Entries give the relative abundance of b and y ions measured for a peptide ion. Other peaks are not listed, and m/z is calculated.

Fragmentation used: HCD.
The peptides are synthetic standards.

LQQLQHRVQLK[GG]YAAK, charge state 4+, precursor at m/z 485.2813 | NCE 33
147.113,75 [y1]
218.150,60 [y2]
242.150,68 [b2]
289.187,35 [y3]
370.208,31 [b3]
452.250,56 [y4]
483.293,8 [b4]
502.293,10 [b8^2+]
566.323,38 [b9^2+]
574.325,10 [b13^3+]
595.854,38 [y9^2+]
598.004,41 [b14^3+]
609.011,22 [y14^3+]
622.865,12 [b10^2+]
664.383,100 [y10^2+]
694.388,16 [y5]
728.413,77 [y11^2+]
743.934,9 [b11^2+]
784.955,50 [y12^2+]
807.472,13 [y6]
848.984,9 [y13^2+]
1003.580,11 [b8]
1034.599,9 [y8]

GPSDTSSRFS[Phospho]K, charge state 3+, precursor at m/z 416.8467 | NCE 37
147.113,19 [y1]
155.081,100 [b2]
242.114,10 [b3]
357.140,4 [b4]
468.215,6 [b9^2+]

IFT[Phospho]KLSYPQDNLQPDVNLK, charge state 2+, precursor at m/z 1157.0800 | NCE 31
260.197,6 [y2]
374.240,18 [y3]
473.308,17 [y4]
570.269,10 [b4]
683.353,10 [b5]
685.388,85 [y6]
813.446,11 [y7]
926.531,6 [y8]
933.448,8 [b7]
936.497,11 [y16^2+]
1040.573,14 [y9]
1155.600,5 [y10]
1380.712,100 [y12]
1543.775,12 [y13]
1630.807,21 [y14]
1743.891,11 [y15]

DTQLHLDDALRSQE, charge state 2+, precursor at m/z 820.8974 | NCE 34
148.060,44 [y1]
217.082,32 [b2]
345.140,57 [b3]
458.225,24 [b4]
519.252,18 [y4]
592.289,94 [y10^2+]
595.283,42 [b5]
632.336,15 [y5]
639.826,8 [b11^2+]
648.831,19 [y11^2+]
683.341,11 [b12^2+]
703.373,69 [y6]
708.367,14 [b6]
747.371,14 [b13^2+]
763.384,31 [y13^2+]
818.400,46 [y7]
823.394,11 [b7]
933.427,85 [y8]
938.421,11 [b8]
1009.458,6 [b9]
1046.511,100 [y9]
1183.570,75 [y10]
1296.654,18 [y11]

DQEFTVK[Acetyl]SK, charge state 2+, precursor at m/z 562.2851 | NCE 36
147.113,8 [y1]
234.145,32 [y2]
244.093,90 [b2]
373.135,25 [b3]
404.250,100 [y3]
503.319,43 [y4]
604.366,62 [y5]
751.435,59 [y6]
880.477,48 [y7]

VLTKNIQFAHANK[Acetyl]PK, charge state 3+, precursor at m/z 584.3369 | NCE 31
147.113,14 [y1]
213.160,27 [b2]
244.166,57 [y2]
314.207,3 [b3]
368.709,20 [y6^2+]
404.227,2 [y7^2+]
414.271,4 [y3]
477.761,7 [y8^2+]
528.314,11 [y4]
541.791,8 [y9^2+]
598.333,12 [y10^2+]
599.351,28 [y5]
655.354,46 [y11^2+]
719.402,35 [y12^2+]
736.410,33 [y6]
754.423,3 [b13^2+]
769.926,100 [y13^2+]
797.488,3 [b7]
807.447,21 [y7]
826.468,16 [y14^2+]
954.516,22 [y8]
1015.594,4 [b9]
1082.574,13 [y9]
1195.658,7 [y10]
1309.701,4 [y11]

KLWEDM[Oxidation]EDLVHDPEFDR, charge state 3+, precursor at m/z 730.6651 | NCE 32
175.119,17 [y1]
242.186,9 [b2]
290.146,1 [y2]
428.266,4 [b3]
437.214,6 [y3]
458.201,30 [y7^2+]
507.736,4 [y8^2+]
532.224,3 [b8^2+]
557.308,2 [b4]
564.278,4 [y9^2+]
566.257,2 [y4]
663.310,100 [y5]
672.335,4 [b5]
706.829,4 [b11^2+]
759.830,4 [y12^2+]
764.343,12 [b12^2+]
778.337,26 [y6]
817.344,7 [y13^2+]
819.371,1 [b6]
881.865,8 [y14^2+]
915.396,29 [y7]
948.413,2 [b7]
974.905,16 [y15^2+]
1008.438,2 [b16^2+]
1014.464,7 [y8]
1031.447,5 [y16^2+]
1063.440,11 [b8]
1127.548,2 [y9]
1176.524,7 [b9]
1242.575,2 [y10]
1275.593,8 [b10]

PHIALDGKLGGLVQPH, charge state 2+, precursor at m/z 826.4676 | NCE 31
156.077,38 [y1]
235.119,100 [b2]
253.130,70 [y2]
348.203,15 [b3]
381.188,5 [y3]
419.240,13 [b4]
480.257,4 [y4]
532.324,7 [b5]
586.843,1 [b12^2+]
593.341,1 [y5]
636.377,1 [b13^2+]
647.351,9 [b6]
650.362,2 [y6]
700.406,3 [b14^2+]
704.373,1 [b7]
707.383,6 [y7]
709.412,4 [y14^2+]
777.941,5 [y15^2+]
820.468,4 [y8]
832.468,5 [b8]
945.552,2 [b9]
1005.584,8 [y10]
1120.611,7 [y11]
1172.679,3 [b12]
1233.695,5 [y12]
1271.747,5 [b13]
1304.732,11 [y13]
1399.806,14 [b14]
1417.816,6 [y14]

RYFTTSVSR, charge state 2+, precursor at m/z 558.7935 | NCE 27
175.119,100 [y1]
275.153,7 [y5^2+]
320.172,7 [b2]
471.738,13 [b8^2+]
549.299,13 [y5]
650.347,20 [y6]
669.336,13 [b5]
756.367,27 [b6]
797.415,33 [y7]
855.436,67 [b7]
942.468,60 [b8]
960.479,100 [y8]

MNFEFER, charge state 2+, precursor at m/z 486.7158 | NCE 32
175.119,25 [y1]
246.091,39 [b2]
304.162,9 [y2]
364.174,2 [y5^2+]
393.159,4 [b3]
451.230,62 [y3]
580.273,47 [y4]
727.341,100 [y5]
841.384,67 [y6]

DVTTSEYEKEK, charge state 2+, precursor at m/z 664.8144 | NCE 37
147.113,26 [y1]
215.103,100 [b2]
276.155,26 [y2]
316.150,30 [b3]
404.250,70 [y3]
456.719,17 [y7^2+]
507.243,17 [y8^2+]
533.293,26 [y4]
557.767,35 [y9^2+]
696.356,57 [y5]
825.399,39 [y6]
912.431,96 [y7]
1013.479,61 [y8]
1114.526,61 [y9]

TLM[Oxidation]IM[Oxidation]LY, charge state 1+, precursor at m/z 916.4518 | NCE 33
215.139,13 [b2]
362.174,100 [b3]
442.201,28 [y3]
475.258,48 [b4]
555.285,5 [y4]
622.294,23 [b5]
702.320,9 [y5]
735.378,5 [b6]

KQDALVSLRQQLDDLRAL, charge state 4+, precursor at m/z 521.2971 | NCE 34
132.102,5 [y1]
203.139,2 [y2]
257.161,3 [b2]
328.192,2 [b6^2+]
351.693,1 [y6^2+]
359.240,8 [y3]
371.708,2 [b7^2+]
372.188,6 [b3]
408.235,1 [y7^2+]
423.242,1 [b11^3+]
443.225,26 [b4]
472.324,46 [y4]
506.301,3 [b9^2+]
556.309,69 [b5]
570.330,9 [b10^2+]
587.351,27 [y5]
614.344,12 [y10^2+]
634.359,27 [b11^2+]
655.377,9 [b6]
670.886,16 [y11^2+]
690.902,2 [b12^2+]
702.378,35 [y6]
714.402,100 [y12^2+]
742.409,2 [b7]
763.936,21 [y13^2+]
815.462,3 [y7]

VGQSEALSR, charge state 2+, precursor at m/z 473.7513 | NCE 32
157.097,23 [b2]
175.119,15 [y1]
262.151,24 [y2]
285.156,12 [b3]
375.235,20 [y3]
395.706,3 [y7^2+]
446.272,40 [y4]
575.315,32 [y5]
662.347,100 [y6]
772.384,2 [b8]
790.405,18 [y7]
847.427,85 [y8]